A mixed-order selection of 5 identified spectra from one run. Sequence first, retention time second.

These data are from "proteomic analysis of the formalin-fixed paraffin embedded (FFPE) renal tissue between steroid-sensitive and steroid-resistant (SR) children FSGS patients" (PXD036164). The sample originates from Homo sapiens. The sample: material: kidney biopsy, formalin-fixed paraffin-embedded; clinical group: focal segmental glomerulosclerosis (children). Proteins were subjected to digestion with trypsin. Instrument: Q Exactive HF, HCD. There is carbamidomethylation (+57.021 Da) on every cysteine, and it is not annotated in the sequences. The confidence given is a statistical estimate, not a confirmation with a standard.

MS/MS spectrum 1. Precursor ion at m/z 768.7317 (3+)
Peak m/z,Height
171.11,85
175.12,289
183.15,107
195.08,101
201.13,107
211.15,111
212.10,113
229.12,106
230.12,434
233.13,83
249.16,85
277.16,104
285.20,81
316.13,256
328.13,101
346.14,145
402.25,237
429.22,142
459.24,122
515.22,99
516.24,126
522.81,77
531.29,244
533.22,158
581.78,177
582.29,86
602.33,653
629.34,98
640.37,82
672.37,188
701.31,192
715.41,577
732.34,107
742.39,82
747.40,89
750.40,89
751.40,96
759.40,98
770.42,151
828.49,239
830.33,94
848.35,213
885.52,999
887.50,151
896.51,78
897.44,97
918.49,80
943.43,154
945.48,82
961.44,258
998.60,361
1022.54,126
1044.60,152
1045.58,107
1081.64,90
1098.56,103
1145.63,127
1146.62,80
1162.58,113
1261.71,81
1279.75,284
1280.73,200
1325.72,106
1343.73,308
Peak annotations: int(IG) 171.11; y1 175.12; int(LP-CO) 183.15; int(LP) 211.15; b2-H2O 212.10; b2 230.12; int(PAM[Oxidation]) 316.13; int(PTM[Oxidation]) 346.14; y4 402.25; int(PAM[Oxidation]L) 429.22; b5-H2O 515.22; y5 531.29; b5 533.22; y6 602.33; int(PTM[Oxidation]IGL) 629.34; y13^2 672.37; b7 701.31; y7 715.41; precursor-CH4SO^3 747.40; y8 828.49; b8-H2O 830.33; b8 848.35; y9 885.52; b9-H2O 943.43; b9 961.44; y10 998.60; y11-CH4SO 1081.64; y11 1145.63; y13-CH4SO 1279.75; y13-H2O 1325.72; y13 1343.73
Rank 1: TQTSDPAM[Oxidation]LPTM[Oxidation]IGLLAEAGVR
Confidence: 99%
tR = 57.2 min

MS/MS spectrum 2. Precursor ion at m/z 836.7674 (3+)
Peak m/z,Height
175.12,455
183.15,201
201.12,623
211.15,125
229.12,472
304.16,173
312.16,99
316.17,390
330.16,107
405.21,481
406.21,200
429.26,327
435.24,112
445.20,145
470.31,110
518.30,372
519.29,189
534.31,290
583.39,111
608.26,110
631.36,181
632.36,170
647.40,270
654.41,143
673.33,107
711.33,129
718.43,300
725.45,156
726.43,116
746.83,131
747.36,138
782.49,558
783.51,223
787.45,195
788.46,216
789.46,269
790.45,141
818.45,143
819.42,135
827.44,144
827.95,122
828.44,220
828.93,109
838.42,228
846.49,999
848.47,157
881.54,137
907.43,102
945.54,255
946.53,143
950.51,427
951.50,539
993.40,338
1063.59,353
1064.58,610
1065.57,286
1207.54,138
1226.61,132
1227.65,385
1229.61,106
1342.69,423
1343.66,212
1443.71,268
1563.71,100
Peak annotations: y1 175.12; b3 316.17; b4 429.26; y3 435.24; y4-CH4SO 470.31; y4 534.31; y5 647.40; b6 673.33; y6 718.43; y8-CH4SO 782.49; y7 789.46; y8 846.49; b8 907.43; y9 945.54; b11 1207.54; b15 1563.71
Rank 1: AFPLPM[Oxidation]SFGQDVDAAVGAALVM[Oxidation]LR
Confidence: 99%
tR = 72.7 min

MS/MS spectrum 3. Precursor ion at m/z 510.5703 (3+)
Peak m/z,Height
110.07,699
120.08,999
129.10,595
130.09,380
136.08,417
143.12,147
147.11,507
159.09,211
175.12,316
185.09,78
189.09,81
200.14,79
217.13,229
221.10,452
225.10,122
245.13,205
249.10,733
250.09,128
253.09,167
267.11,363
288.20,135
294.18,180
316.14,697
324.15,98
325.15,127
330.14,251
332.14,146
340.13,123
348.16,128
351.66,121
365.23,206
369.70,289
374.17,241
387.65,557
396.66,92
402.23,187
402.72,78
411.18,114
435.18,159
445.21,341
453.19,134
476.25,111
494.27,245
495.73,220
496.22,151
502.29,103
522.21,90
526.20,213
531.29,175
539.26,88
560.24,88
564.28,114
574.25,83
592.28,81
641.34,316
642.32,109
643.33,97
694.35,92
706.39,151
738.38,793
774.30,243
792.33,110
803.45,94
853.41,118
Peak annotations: imm(H) 110.07; imm(F) 120.08; y1-H2O 129.10; y1-NH3 130.09; y1 147.11; imm(W) 159.09; int(PF-CO) 217.13; int(SH) 225.10; int(PF) 245.13; b2-H2O 249.10; int(HD) 253.09; b2 267.11; y2 294.18; int(HW) 324.15; b5-H2O^2 330.14; int(SHD) 340.13; int(FEA) 348.16; y3 365.23; y6^2 369.70; int(PFE) 374.17; b6-H2O^2 387.65; b6^2 396.66; b3-H2O 435.18; int(PFEA) 445.21; b3 453.19; y4-H2O 476.25; y4 494.27; b4-H2O 522.21; y9^2 539.26; b9-H2O^2 574.25; int(PFEAF) 592.28; y5 641.34; y6 738.38; b6-H2O 774.30; y7 853.41
Rank 1: EHWSHDPFEAFK
Confidence: 99%
tR = 25.2 min

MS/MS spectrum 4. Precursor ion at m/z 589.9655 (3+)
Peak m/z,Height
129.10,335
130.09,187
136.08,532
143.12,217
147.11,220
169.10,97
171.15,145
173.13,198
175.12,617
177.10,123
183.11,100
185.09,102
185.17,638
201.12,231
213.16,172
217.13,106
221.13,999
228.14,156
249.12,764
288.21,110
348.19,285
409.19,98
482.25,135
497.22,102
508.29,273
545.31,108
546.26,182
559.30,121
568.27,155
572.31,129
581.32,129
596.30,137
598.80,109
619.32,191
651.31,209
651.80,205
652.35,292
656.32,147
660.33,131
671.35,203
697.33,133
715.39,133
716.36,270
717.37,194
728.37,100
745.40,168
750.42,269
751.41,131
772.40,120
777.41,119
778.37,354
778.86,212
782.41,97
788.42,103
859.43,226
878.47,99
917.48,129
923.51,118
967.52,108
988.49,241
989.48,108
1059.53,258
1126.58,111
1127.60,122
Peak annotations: imm(Y) 136.08; y1 175.12; a2 185.17; b2 213.16; y4 508.29; b5 572.31; y10^2 598.80; y5 671.35; y6 772.40; y13^2 778.37; y7 859.43; y8 988.49; y9 1059.53
Rank 1: LVPFDHAESTYGLYR
Confidence: 99%
tR = 32.1 min

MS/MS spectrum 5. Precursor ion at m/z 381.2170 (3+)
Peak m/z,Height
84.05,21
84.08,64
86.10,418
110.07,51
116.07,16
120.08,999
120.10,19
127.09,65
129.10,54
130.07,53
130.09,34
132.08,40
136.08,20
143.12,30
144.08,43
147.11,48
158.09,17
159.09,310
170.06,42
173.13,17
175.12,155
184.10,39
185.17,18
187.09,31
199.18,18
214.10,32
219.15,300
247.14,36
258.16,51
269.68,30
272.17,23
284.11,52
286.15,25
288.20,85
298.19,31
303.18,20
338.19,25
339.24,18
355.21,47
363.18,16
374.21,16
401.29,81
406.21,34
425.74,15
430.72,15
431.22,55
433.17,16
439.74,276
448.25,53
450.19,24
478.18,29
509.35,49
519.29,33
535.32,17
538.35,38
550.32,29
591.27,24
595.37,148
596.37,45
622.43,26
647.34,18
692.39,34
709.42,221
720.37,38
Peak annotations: imm(L/I) 86.10; imm(H) 110.07; imm(F) 120.08; y1-NH3 158.09; imm(W) 159.09; y1 175.12; a2 219.15; b2 247.14; y4^2 269.68; y2 288.20; y5^2 298.19; y6^2 355.21; y3 401.29; y7-NH3^2 439.74; y7^2 448.25; y4 538.35; y5 595.37; y6-NH3 692.39; y6 709.42
Rank 1: FVWNGHLLR
Confidence: 99%
tR = 30.4 min